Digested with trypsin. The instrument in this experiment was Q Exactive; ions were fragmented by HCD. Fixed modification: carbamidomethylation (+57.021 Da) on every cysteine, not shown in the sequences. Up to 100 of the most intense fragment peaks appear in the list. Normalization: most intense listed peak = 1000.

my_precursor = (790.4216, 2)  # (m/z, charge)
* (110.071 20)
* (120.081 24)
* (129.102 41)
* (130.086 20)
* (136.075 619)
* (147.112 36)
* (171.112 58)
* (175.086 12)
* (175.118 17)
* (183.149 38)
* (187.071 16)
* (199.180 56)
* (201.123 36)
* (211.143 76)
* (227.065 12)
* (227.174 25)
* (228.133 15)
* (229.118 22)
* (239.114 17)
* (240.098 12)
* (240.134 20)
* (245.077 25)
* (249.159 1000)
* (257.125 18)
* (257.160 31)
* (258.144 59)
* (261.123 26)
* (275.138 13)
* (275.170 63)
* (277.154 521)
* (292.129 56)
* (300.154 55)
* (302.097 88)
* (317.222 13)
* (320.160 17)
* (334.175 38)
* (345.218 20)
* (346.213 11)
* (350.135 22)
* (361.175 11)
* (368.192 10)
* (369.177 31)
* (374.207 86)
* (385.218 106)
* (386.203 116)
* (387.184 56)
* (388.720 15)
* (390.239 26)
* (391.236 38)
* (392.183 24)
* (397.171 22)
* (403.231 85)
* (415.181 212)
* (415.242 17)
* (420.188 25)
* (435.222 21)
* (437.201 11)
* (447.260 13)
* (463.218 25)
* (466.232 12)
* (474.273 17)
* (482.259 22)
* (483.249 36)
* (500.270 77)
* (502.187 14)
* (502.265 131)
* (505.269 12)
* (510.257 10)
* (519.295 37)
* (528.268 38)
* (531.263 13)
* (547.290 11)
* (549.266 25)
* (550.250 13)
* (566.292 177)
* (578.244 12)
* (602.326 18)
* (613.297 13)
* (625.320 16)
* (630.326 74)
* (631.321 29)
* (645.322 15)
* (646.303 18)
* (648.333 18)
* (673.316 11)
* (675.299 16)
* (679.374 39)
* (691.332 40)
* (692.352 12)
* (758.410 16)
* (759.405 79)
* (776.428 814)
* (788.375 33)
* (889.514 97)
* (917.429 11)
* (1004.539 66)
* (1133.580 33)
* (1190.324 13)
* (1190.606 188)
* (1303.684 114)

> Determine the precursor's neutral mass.
The neutral mass is 1578.829 Da, from (m/z − 1.00728) × 2.

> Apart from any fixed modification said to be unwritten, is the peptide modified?
No, none.

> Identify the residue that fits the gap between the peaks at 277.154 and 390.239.
With a residue mass of 113.084, leucine or isoleucine (L/I) matches the gap of 113.085.

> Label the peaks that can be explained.
147.112 = y1 +K; 275.170 = y2 +Q; 403.231 = y3 +Q; 566.292 = y4 +Y; 679.374 = y5 +L; 776.428 = y6 +P; 388.720 = y6^2; 889.514 = y7 +I; 1004.539 = y8 +D; 1133.580 = y9 +E; 1190.606 = y10 +G; 1303.684 = y11 +I; 277.154 = b2 +YI; 390.239 = b3 +I; 447.260 = b4 +G; 691.332 = b6 +ED; 129.102 = y1-H2O; 130.086 = y1-NH3; 257.160 = y2-H2O; 258.144 = y2-NH3; 385.218 = y3-H2O; 386.203 = y3-NH3; 549.266 = y4-NH3; 759.405 = y6-NH3; 673.316 = b6-H2O; 249.159 = a2; 171.112 = IG internal; 183.149 = IP-CO internal; 187.071 = GE internal; 199.180 = II-CO internal; 201.123 = DI-CO internal; 211.143 = IP internal; 227.065 = ED-H2O internal; 227.174 = II internal; 229.118 = DI internal; 245.077 = ED internal; 257.125 = QQ internal; 292.129 = YQ internal; 300.154 = IGE internal; 302.097 = GED internal; 374.207 = PLY internal; 415.181 = IGED internal; 420.188 = YQQ internal; 502.265 = PLYQ internal; 630.326 = PLYQQ internal; 136.075 = imm. Y

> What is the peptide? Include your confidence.
YIIGEDIPLYQQK
How sure: near certain

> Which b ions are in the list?
b2, b3, b4 and b6.

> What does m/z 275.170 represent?
m/z 275.170 is due to y2, that is, the last 2 residues (QK), charge 1+.

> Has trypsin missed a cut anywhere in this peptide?
Count: 0.

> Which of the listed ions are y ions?
y1, y2, y3, y4, y5, y6, y7, y8, y9, y10 and y11.